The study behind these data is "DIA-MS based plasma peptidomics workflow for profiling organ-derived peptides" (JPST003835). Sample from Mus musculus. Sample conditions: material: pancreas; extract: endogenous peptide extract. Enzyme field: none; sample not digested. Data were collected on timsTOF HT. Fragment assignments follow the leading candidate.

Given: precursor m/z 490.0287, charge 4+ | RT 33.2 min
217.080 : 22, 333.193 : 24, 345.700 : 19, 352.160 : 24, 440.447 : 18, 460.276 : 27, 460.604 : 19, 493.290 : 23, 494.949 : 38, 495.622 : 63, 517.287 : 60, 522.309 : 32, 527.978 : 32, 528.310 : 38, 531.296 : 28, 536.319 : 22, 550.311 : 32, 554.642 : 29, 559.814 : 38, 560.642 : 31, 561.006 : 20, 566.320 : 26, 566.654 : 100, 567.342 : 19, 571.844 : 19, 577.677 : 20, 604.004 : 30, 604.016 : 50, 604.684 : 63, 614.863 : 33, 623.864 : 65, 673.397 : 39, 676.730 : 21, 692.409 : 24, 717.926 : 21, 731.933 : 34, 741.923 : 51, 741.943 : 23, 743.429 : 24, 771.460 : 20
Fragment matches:
217.08,y2-H2O
494.95,y12+++
527.98,y13+++
528.31,y13+++ 13C
559.81,y9++
566.32,y14+++
604.02,y15+++
614.86,y10-H2O++
623.86,y10++
673.40,y11++
731.93,b12-H2O++
741.92,y12++
Match: FIDVHVKLPRFKIEES
Conf.: 90%
Not ruled out: none in contention
PTMs: none; Elemental formula: C92H145N23O24; Monoisotopic mass: 1956.0833 Da; Share of listed intensity explained: 35%; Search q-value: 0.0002; Protein's organism: Mus musculus; Residues the ladder does not order: L8-S16